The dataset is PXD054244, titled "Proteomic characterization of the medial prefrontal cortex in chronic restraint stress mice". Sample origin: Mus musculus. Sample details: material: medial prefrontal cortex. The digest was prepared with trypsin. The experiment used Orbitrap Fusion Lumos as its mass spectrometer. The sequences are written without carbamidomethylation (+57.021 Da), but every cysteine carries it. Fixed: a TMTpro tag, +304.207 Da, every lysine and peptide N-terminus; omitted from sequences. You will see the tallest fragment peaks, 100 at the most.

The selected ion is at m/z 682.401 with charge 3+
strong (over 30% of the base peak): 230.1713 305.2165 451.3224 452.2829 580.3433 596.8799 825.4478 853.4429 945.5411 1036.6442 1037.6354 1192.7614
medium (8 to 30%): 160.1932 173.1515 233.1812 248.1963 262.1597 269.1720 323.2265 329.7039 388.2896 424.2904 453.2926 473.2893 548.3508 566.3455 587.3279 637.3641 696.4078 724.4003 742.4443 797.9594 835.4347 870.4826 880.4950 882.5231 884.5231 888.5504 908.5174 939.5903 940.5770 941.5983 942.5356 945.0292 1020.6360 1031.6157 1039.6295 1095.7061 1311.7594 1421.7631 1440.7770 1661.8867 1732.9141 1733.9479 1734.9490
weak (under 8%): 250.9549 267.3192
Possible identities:
  FQGSEPPKDK - confident, 99%
Elemental formula: C74[13C]21H152N16[15N]6O26 | Monoisotopic mass: 2044.1775 Da | Share of listed intensity explained: 44% | Bonds covered: 8 of 9 | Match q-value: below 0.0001 | Protein match: Gamma-aminobutyric acid type B receptor subunit 2 (Gabbr2, Q80T41) | Protein positions: 457-466
Peak identities: y1 at 451.3224 | y2 at 566.3455 | y4 at 1095.7061 | y4++ at 548.3508 | y5 at 1192.7614 | y5++ at 596.8799 | b1 at 452.2829 | b2 at 580.3433 | b3 at 637.3641 | b4 at 724.4003 | b5 at 853.4429 | y7-NH3++ at 696.4078 | b5-H2O at 835.4347 | a1 at 424.2904 | a5 at 825.4478 | PPKD internal at 742.4443 | whole tag at 305.2165